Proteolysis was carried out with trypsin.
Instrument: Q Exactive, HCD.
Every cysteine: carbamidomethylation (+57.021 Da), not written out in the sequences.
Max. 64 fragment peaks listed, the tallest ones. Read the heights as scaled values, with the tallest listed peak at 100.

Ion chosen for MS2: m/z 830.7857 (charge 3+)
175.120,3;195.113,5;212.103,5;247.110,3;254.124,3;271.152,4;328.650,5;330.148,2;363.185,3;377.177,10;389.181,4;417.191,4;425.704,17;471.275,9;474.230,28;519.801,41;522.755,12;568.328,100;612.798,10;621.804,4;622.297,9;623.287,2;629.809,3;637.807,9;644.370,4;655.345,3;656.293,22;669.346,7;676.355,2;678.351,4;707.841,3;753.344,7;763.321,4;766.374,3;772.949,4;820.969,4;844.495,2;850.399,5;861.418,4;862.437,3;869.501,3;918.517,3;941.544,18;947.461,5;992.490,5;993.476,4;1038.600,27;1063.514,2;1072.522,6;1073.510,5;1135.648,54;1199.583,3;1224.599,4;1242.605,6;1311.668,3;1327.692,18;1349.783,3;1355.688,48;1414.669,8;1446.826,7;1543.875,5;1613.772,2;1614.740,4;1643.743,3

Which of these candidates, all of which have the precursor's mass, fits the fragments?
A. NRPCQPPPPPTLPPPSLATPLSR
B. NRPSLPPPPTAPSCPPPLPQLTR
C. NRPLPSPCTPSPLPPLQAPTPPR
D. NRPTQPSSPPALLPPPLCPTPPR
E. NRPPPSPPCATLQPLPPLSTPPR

A (NRPCQPPPPPTLPPPSLATPLSR).

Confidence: 99%
Explained peaks:
| m/z | ion |
|---|---|
| 175.120 | y1 |
| 644.370 | y6 |
| 844.495 | y8 |
| 941.544 | y9 |
| 471.275 | y9++ |
| 1038.600 | y10 |
| 519.801 | y10++ |
| 1135.648 | y11 |
| 568.328 | y11++ |
| 1349.783 | y13 |
| 1446.826 | y14 |
| 1543.875 | y15 |
| 820.969 | y16++ |
| 869.501 | y17++ |
| 271.152 | b2 |
| 656.293 | b5 |
| 328.650 | b5++ |
| 753.344 | b6 |
| 377.177 | b6++ |
| 850.399 | b7 |
| 425.704 | b7++ |
| 947.461 | b8 |
| 474.230 | b8++ |
| 522.755 | b9++ |
| 1242.605 | b11 |
| 621.804 | b11++ |
| 1355.688 | b12 |
| 678.351 | b12++ |
| 254.124 | b2-NH3 |
| 417.191 | b7-NH3++ |
| 1224.599 | b11-H2O |
| 612.798 | b11-H2O++ |
| 669.346 | b12-H2O++ |
| 1327.692 | a12 |
| 195.113 | internal PP |